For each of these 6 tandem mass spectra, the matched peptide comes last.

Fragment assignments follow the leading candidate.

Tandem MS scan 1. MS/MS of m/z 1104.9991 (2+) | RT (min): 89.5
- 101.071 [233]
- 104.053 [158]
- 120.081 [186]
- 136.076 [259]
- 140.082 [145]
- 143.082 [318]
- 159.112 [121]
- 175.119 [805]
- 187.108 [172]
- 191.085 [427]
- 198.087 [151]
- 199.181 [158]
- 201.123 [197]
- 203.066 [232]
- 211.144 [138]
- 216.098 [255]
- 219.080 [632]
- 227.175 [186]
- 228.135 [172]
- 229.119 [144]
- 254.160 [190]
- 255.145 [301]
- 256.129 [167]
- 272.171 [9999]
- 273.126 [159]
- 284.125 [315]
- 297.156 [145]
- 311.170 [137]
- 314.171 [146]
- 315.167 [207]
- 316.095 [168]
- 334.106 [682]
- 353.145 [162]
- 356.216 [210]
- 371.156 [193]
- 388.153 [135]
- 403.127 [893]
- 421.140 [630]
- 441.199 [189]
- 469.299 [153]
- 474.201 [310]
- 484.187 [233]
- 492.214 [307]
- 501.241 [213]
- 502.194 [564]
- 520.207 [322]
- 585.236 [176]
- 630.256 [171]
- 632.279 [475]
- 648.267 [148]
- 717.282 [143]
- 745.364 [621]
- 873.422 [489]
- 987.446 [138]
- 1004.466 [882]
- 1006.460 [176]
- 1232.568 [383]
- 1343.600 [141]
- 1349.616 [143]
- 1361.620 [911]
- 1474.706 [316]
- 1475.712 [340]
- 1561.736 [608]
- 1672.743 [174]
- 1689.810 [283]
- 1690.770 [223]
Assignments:
175.119  y1
272.171  y2
501.241  y4
632.279  y5
745.364  y6
873.422  y7
1004.466  y8
1232.568  y10
1361.620  y11
1474.706  y12
1561.736  y13
1689.810  y14
219.080  b2
334.106  b3
421.140  b4
520.207  b5
648.267  b6
254.160  y2-H2O
255.145  y2-NH3
987.446  y8-NH3
1343.600  y11-H2O
316.095  b3-H2O
403.127  b4-H2O
502.194  b5-H2O
630.256  b6-H2O
717.282  b7-H2O
191.085  a2
492.214  a5
159.112  internal-SV-CO
187.108  internal-SV
198.087  internal-QS-H2O
201.123  internal-SI
203.066  internal-DS
216.098  internal-QS
228.135  internal-VQ
229.119  internal-EV
297.156  internal-SVQ-H2O
315.167  internal-SVQ
474.201  internal-LMND
101.071  imm. Q
104.053  imm. M
1475.712  y12 13C
Ranked matches:
1) SMDSVQSIEEVMQLMNDPR - very strong, 99%
Formula: C89H149N25O34S3
Calculated monoisotopic mass: 2207.9861 Da
Protein: Discs large 5, isoform A (Dlg5, Q9VKG8)

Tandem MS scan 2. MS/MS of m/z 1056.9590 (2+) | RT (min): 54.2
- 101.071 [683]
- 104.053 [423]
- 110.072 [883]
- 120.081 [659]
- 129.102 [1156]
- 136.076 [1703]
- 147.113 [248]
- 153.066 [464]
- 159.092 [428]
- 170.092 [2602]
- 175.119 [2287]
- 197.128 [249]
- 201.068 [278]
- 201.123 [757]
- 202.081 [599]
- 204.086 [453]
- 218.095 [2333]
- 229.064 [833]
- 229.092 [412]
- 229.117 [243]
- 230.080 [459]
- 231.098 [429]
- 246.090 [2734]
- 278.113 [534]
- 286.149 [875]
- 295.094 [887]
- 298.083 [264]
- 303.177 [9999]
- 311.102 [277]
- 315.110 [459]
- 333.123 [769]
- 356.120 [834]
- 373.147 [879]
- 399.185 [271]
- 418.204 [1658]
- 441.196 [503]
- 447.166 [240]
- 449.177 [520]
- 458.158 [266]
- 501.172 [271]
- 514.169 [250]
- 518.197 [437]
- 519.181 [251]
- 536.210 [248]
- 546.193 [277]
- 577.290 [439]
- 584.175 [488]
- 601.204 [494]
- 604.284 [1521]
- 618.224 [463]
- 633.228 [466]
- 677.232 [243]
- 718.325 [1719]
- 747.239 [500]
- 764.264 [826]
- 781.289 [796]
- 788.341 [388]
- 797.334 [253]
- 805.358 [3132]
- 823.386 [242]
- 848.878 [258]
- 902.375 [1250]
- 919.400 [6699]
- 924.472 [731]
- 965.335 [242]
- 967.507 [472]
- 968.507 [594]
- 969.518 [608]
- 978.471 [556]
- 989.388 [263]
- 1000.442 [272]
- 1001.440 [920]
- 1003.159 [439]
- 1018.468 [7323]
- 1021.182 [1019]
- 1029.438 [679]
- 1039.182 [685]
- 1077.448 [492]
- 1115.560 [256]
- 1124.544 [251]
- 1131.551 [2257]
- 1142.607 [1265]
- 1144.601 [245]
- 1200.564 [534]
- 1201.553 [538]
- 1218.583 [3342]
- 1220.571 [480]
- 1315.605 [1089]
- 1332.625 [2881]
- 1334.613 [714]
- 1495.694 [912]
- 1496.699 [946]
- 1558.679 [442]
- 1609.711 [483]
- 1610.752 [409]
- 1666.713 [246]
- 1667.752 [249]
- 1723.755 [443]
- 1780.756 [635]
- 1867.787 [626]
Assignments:
175.119  y1
303.177  y2
418.204  y3
604.284  y4
718.325  y5
805.358  y6
919.400  y7
1018.468  y8
1131.551  y9
1218.583  y10
1332.625  y11
1495.694  y12
246.090  b2
333.123  b3
447.166  b5
618.224  b7
781.289  b8
286.149  y2-NH3
902.375  y7-NH3
1001.440  y8-NH3
1200.564  y10-H2O
1201.553  y10-NH3
1315.605  y11-NH3
229.064  b2-NH3
315.110  b3-H2O
601.204  b7-NH3
764.264  b8-NH3
965.335  b10-NH3
1077.448  b11-H2O
218.095  a2
201.123  internal-SI
202.081  internal-NS
229.092  internal-GGN
278.113  internal-NY
449.177  internal-GNYN
101.071  imm. Q
104.053  imm. M
136.076  imm. Y
159.092  imm. W
1496.699  y12 13C
Ranked matches:
1) NMSGGGNYNSIVNSNWDQR - very strong, 99%
Formula: C86H129N29O32S
Calculated monoisotopic mass: 2111.9079 Da

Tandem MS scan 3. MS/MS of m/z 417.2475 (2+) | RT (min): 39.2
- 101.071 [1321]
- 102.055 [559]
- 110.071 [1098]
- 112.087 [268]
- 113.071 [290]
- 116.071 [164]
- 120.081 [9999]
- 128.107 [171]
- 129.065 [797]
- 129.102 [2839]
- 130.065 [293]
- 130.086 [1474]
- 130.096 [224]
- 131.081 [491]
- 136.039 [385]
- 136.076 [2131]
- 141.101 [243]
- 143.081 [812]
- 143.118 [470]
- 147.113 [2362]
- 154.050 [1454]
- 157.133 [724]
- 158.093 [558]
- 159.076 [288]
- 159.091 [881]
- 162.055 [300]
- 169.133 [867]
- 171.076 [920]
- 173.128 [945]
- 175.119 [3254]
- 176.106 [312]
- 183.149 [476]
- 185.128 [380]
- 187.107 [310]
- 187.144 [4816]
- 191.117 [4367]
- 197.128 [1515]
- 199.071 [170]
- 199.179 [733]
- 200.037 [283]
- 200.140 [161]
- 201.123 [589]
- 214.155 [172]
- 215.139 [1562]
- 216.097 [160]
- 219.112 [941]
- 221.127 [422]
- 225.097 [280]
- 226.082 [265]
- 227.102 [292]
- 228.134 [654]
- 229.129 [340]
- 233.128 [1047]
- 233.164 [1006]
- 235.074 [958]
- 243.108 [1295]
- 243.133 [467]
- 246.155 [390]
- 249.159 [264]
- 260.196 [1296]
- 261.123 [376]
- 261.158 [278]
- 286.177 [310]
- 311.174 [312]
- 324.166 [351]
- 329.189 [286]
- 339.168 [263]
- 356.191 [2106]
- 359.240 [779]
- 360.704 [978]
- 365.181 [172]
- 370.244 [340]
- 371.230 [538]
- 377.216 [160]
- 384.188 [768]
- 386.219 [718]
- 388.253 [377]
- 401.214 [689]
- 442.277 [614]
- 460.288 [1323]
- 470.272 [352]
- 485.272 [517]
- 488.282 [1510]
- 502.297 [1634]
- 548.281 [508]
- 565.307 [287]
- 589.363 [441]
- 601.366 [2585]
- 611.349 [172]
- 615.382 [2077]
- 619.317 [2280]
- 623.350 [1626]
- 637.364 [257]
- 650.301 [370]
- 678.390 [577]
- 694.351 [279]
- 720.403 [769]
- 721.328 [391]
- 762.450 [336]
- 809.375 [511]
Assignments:
147.113  y1
260.196  y2
388.253  y3
502.297  y4
615.382  y5
762.450  y6
219.112  b2
129.102  y1-H2O
130.086  y1-NH3
370.244  y3-H2O
371.230  y3-NH3
485.272  y4-NH3
191.117  a2
356.191  internal-INQ
101.071  imm. Q
120.081  imm. F
Ranked matches:
1) AFINQIK - very strong, 98%
Formula: C39H64N10O10
Calculated monoisotopic mass: 832.4807 Da

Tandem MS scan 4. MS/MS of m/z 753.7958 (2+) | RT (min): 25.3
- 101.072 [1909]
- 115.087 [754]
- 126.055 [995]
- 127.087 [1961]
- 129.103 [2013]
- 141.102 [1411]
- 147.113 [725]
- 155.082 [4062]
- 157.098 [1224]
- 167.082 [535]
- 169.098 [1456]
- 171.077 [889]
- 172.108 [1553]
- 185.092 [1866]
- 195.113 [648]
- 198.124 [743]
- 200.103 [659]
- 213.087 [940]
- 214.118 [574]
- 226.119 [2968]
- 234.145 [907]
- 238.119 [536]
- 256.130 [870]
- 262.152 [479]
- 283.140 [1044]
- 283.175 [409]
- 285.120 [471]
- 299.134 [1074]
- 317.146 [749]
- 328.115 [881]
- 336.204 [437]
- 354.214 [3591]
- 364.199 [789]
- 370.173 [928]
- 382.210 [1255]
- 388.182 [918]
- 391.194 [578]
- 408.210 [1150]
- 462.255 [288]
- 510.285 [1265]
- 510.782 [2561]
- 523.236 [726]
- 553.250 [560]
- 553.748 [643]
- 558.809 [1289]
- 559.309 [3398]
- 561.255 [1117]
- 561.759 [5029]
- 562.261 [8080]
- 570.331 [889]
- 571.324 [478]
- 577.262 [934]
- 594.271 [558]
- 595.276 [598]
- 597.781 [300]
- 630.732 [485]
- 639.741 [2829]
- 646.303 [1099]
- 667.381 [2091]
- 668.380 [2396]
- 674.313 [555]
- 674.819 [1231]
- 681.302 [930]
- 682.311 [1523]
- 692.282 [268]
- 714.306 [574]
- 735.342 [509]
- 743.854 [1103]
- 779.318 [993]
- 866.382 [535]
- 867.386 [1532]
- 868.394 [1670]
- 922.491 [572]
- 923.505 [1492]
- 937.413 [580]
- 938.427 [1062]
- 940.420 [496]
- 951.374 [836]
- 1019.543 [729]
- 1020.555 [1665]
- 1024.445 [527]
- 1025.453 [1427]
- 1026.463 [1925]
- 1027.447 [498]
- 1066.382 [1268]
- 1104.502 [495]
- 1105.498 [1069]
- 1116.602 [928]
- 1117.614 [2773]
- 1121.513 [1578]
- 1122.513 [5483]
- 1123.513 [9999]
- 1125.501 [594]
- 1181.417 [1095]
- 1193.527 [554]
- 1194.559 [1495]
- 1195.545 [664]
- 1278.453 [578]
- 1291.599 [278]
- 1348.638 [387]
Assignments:
262.152  y2
391.194  y3
577.262  y5
692.282  y6
779.318  y7
951.374  y9
1066.382  y10
1181.417  y11
1278.453  y12
639.741  y12^2
630.732  y12-H2O^2
Ranked matches:
1) LDPDDGDSDADESR - strong, 90%
Formula: C57H87N17O31
Calculated monoisotopic mass: 1505.5754 Da

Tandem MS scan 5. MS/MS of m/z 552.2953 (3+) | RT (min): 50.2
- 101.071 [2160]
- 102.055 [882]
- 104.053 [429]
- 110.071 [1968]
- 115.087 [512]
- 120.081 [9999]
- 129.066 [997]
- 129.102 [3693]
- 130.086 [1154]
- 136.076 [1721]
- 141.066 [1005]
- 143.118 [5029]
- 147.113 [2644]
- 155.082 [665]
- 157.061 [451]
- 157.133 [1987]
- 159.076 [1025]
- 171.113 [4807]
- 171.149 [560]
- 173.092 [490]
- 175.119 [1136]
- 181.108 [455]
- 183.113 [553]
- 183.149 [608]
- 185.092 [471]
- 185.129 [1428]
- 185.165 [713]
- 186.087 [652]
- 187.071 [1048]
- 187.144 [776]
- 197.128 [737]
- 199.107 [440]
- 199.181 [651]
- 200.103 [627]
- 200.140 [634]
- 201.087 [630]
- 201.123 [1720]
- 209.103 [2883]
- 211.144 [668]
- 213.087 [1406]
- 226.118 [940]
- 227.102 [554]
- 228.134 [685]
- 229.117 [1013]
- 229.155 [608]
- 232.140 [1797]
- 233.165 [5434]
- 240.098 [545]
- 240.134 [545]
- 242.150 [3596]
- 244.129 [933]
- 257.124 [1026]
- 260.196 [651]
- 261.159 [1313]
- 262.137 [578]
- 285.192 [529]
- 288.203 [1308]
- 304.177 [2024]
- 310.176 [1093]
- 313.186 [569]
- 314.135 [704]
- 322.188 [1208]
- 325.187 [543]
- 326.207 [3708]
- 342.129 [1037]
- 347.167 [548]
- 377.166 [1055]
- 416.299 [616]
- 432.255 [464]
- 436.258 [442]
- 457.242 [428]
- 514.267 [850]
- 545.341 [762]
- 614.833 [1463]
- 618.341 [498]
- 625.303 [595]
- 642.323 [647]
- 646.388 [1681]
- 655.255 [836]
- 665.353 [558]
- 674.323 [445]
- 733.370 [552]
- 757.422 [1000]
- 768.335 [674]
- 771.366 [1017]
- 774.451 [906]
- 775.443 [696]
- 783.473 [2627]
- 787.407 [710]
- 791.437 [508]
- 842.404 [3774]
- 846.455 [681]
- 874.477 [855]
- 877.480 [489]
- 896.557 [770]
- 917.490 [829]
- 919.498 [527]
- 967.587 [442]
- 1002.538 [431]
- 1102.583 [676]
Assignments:
147.113  y1
416.299  y3
545.341  y4
646.388  y5
774.451  y6
614.833  y10^2
665.353  y11^2
211.144  b2
768.335  b7
129.102  y1-H2O
130.086  y1-NH3
200.140  y3-NH3^2
757.422  y6-NH3
183.149  a2
101.071  imm. Q
102.055  imm. E
Ranked matches:
1) LPDTPEDIQTELRK - strong, 90%
Formula: C71H119N19O26
Calculated monoisotopic mass: 1653.8574 Da
Protein: RalA-binding protein 1 (Rlip, Q9VDG2)

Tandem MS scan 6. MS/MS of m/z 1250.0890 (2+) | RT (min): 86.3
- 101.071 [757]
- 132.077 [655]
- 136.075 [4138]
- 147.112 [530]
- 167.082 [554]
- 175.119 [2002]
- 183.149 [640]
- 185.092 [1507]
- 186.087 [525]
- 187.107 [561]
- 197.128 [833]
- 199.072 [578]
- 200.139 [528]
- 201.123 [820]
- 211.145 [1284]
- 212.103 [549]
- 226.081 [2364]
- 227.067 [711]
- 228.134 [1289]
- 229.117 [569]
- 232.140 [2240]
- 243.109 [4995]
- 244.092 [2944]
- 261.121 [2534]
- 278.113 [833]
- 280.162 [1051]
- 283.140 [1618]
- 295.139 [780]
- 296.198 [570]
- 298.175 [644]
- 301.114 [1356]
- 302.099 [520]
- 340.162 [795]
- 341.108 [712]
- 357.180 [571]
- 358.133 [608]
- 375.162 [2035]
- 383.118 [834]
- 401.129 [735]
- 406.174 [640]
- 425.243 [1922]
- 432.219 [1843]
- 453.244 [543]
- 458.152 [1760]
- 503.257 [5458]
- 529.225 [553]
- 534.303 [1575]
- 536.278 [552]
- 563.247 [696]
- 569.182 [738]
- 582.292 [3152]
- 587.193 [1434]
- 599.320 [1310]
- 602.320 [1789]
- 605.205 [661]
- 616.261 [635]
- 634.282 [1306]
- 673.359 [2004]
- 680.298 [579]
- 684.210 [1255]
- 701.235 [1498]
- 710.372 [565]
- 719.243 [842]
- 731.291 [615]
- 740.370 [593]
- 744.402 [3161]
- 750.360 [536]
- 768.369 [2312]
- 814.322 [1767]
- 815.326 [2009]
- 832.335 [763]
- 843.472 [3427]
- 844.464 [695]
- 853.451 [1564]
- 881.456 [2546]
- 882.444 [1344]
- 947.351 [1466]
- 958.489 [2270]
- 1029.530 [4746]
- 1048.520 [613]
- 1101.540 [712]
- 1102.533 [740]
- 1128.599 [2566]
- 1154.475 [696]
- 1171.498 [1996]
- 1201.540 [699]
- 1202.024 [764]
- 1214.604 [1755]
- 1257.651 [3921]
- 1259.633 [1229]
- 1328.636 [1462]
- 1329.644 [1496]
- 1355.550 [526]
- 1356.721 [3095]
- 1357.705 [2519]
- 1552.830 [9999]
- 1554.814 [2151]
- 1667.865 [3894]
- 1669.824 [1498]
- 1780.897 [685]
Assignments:
175.119  y1
232.140  y2
432.219  y4
503.257  y5
602.320  y6
673.359  y7
744.402  y8
843.472  y9
958.489  y10
1029.530  y11
1128.599  y12
1257.651  y13
1356.721  y14
1552.830  y16
1667.865  y17
605.205  b6
719.243  b7
832.335  b8
947.351  b9
199.072  b2-H2O
401.129  b4-H2O
458.152  b5-H2O
587.193  b6-H2O
701.235  b7-H2O
814.322  b8-H2O
197.128  internal-PV
200.139  internal-NI-CO
201.123  internal-ID-CO
226.081  internal-EN-H2O
228.134  internal-NI
229.117  internal-ID
244.092  internal-EN
296.198  internal-PVV
301.114  internal-GEN
302.099  internal-DGE
Ranked matches:
1) ESSDGENIDPVVEVADVAAVAAEGR - strong, 90%
Formula: C103H167N29O43
Calculated monoisotopic mass: 2498.1773 Da

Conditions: Origin (species): Drosophila melanogaster. Digested with trypsin. Fragmentation by HCD; spectra measured on Q Exactive.